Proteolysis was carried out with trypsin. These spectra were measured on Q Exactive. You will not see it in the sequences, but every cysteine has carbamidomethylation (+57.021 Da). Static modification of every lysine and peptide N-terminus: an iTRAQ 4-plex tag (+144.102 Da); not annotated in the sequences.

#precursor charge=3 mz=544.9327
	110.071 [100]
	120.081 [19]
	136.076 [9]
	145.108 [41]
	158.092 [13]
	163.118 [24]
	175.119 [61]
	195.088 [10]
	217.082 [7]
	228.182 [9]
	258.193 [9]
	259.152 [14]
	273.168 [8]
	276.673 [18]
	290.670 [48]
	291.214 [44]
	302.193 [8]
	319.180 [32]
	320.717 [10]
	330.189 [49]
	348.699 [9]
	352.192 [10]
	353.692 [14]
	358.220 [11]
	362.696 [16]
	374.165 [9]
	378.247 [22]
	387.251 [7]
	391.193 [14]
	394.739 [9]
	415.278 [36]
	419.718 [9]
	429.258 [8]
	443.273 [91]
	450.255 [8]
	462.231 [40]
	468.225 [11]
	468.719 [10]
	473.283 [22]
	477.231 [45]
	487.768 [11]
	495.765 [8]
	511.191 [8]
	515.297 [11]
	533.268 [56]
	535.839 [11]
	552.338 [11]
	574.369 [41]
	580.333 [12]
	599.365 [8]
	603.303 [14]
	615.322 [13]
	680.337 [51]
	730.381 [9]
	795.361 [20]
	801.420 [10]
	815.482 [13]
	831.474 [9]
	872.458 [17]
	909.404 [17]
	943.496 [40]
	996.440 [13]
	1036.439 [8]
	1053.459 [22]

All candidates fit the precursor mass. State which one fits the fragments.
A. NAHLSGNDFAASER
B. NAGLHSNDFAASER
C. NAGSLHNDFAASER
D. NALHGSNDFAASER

Answer: D (NALHGSNDFAASER). Ion types: b and y; matched: 15 for A, 14 for B, 12 for C and 18 for D.

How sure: high
Annotated peaks: H immonium = 110.07 | F immonium = 120.08 | intact tag = 145.11 | y1-NH3+ = 158.09 | y1+ = 175.12 | int(HG) = 195.09 | int(SE) = 217.08 | b1+ = 259.15 | b4++ = 290.67 | a2+ = 302.19 | b5++ = 319.18 | b2+ = 330.19 | b6-H2O++ = 353.69 | b6++ = 362.70 | y3-NH3+ = 374.17 | y3+ = 391.19 | a3+ = 415.28 | b7++ = 419.72 | b3+ = 443.27 | y4+ = 462.23 | b8-H2O++ = 468.23 | b8-NH3++ = 468.72 | b8++ = 477.23 | y5+ = 533.27 | a4+ = 552.34 | b4+ = 580.33 | y6+ = 680.34 | y7+ = 795.36 | y8+ = 909.40 | y9+ = 996.44 | y10-NH3+ = 1036.44 | y10+ = 1053.46